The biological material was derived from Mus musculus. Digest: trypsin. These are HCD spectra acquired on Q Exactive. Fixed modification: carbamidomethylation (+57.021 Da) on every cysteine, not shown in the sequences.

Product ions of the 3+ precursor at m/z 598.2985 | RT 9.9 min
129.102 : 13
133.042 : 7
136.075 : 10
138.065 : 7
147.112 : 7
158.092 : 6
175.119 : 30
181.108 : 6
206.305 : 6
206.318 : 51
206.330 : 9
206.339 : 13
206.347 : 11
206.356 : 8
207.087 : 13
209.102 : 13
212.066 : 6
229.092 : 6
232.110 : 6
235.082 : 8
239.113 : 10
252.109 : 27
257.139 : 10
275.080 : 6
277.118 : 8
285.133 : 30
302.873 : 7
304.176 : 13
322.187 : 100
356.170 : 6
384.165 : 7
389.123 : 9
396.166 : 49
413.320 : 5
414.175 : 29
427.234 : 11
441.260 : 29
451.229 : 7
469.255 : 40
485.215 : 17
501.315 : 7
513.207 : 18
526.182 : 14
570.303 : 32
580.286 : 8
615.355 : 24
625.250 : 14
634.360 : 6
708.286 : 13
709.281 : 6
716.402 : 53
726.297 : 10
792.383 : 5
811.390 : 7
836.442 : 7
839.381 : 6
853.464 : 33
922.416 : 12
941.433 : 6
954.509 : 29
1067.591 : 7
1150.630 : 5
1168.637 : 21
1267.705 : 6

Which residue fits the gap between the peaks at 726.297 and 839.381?
Gap of 113.084 observed, consistent with residue mass 113.084 for leucine or isoleucine (L/I).

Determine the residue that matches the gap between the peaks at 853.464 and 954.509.
gap=101.045; residue=threonine (T); residue mass=101.048

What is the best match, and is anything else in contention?
HNNCVTLTHTNQVVR
Confidence: almost certain, 99%

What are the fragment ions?
| m/z | ion |
|---|---|
| 175.119 | y1 |
| 501.315 | y4 |
| 615.355 | y5 |
| 716.402 | y6 |
| 853.464 | y7 |
| 427.234 | y7++ |
| 954.509 | y8 |
| 1067.591 | y9 |
| 1168.637 | y10 |
| 1267.705 | y11 |
| 634.360 | y11++ |
| 252.109 | b2 |
| 526.182 | b4 |
| 625.250 | b5 |
| 726.297 | b6 |
| 839.381 | b7 |
| 158.092 | y1-NH3 |
| 836.442 | y7-NH3 |
| 1150.630 | y10-H2O |
| 235.082 | b2-NH3 |
| 708.286 | b6-H2O |
| 922.416 | b8-H2O |
| 811.390 | a7 |
| 389.123 | NNC internal |
| 133.042 | imm. C(cam) |